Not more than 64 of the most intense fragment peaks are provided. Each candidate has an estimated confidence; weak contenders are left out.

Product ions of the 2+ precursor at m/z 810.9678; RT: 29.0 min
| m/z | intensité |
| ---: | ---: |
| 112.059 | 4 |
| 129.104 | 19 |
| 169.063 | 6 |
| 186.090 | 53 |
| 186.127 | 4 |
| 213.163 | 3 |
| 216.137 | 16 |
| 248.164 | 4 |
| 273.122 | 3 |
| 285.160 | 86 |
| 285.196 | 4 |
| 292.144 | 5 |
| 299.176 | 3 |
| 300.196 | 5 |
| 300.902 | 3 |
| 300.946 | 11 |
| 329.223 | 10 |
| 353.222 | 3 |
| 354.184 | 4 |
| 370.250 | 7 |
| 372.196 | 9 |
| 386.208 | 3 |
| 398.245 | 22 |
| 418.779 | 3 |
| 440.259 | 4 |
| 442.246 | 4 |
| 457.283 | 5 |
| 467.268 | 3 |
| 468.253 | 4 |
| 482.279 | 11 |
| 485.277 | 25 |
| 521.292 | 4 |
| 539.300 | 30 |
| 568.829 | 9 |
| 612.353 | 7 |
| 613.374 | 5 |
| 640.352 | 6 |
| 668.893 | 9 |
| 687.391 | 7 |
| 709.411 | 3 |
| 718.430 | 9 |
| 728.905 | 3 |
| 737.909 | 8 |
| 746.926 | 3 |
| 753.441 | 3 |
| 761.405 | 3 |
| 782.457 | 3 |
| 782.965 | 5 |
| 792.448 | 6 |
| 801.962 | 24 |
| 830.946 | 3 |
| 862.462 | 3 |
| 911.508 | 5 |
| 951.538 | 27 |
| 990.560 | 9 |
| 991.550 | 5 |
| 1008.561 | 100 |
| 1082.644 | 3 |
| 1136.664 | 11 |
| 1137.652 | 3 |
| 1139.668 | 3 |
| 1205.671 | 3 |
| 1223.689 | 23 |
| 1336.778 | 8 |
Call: GQVLSKPGTITPH[+57.0215]TK
Estimated confidence: 90%
Runners-up: n/a
PTMs: carbamidomethylation on H13; Error: +13.3 ppm; Intensity explained: 82%; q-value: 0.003; Protein: Elongation factor Tu (tuf, A0A2R7ZTT3); Location: 291-305; Taxon: Carnobacterium divergens; Precursor neutral mass: 1619.921 Da
Interpreted peaks: {"y1-H2O": 129.10, "b2-NH3": 169.06, "b2": 186.09, "int VL": 213.16, "int SK": 216.14, "y2": 248.16, "b3": 285.16, "int PH[+57.0215]": 292.14, "int VLS": 300.20, "int LSK": 329.22, "a4": 370.25, "b4": 398.25, "y3": 442.25, "a5": 457.28, "b5-H2O": 467.27, "b5-NH3": 468.25, "b5": 485.28, "y4-H2O": 521.29, "y4": 539.30, "y10 2+": 568.83, "y11 2+": 612.35, "b6": 613.37, "y5": 640.35, "y12 2+": 668.89, "b13 2+": 687.39, "y13 2+": 718.43, "b14-H2O 2+": 728.91, "b14 2+": 737.91, "y6": 753.44, "y14 2+": 782.46, "y14 2+ isotope": 782.97, "parent-H2O 2+": 801.96, "y8": 911.51, "y9-H2O": 990.56, "y9": 1008.56, "b11": 1082.64, "y10": 1136.66, "y11-H2O": 1205.67, "y11": 1223.69, "y12": 1336.78}

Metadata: The sample: material: bacterial cells; medium: meat simulation medium; time: exponential growth phase. The protease used was trypsin. Measured on Q Exactive HF-X (HCD).